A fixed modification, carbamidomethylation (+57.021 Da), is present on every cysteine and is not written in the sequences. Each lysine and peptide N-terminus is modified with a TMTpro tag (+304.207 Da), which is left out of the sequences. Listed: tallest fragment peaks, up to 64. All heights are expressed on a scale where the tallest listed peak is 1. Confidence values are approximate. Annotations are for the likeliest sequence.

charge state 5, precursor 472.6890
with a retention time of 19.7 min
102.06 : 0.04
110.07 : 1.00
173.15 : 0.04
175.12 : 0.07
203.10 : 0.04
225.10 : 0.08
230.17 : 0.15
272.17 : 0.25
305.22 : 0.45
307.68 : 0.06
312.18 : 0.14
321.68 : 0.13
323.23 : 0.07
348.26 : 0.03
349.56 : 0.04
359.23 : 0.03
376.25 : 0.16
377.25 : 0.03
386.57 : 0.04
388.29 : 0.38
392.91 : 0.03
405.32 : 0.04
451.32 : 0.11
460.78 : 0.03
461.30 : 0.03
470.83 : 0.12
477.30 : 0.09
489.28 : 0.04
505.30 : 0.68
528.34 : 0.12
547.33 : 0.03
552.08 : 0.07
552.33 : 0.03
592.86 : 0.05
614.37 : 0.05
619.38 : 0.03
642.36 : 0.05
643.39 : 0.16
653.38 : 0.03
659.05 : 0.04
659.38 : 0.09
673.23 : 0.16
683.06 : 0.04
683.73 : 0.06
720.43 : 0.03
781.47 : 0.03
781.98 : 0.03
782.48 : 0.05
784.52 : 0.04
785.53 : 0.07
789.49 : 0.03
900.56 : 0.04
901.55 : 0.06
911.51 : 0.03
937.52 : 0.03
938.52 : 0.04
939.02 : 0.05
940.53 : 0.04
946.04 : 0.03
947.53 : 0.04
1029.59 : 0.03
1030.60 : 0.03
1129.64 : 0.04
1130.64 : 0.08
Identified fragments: [(110.07, "imm H"), (505.30, "b2"), (305.22, "intact tag"), (376.25, "b1"), (643.39, "y6^2+"), (321.68, "b3^2+"), (470.83, "y3^2+"), (528.34, "y4^2+"), (451.32, "y1"), (477.30, "a2"), (592.86, "y5^2+"), (642.36, "b3"), (102.06, "imm E"), (348.26, "a1")]
Plausible peptides:
1) AEHKTEDGKK, 99%
Mods: only the fixed ones; Calculated mass: 2358.4013 Da; Share of listed intensity explained: 51%; Bond coverage: 8 of 9; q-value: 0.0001; Protein match: Vacuolar protein sorting-associated protein 26B (Vps26b, Q8C0E2); Taxon: Mus musculus; Residues whose order the peaks leave open: G8-K9

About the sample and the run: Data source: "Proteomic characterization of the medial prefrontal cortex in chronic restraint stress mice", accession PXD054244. The sample comes from Mus musculus. Sample conditions: material: medial prefrontal cortex. Digested with trypsin. Instrument = Orbitrap Fusion Lumos.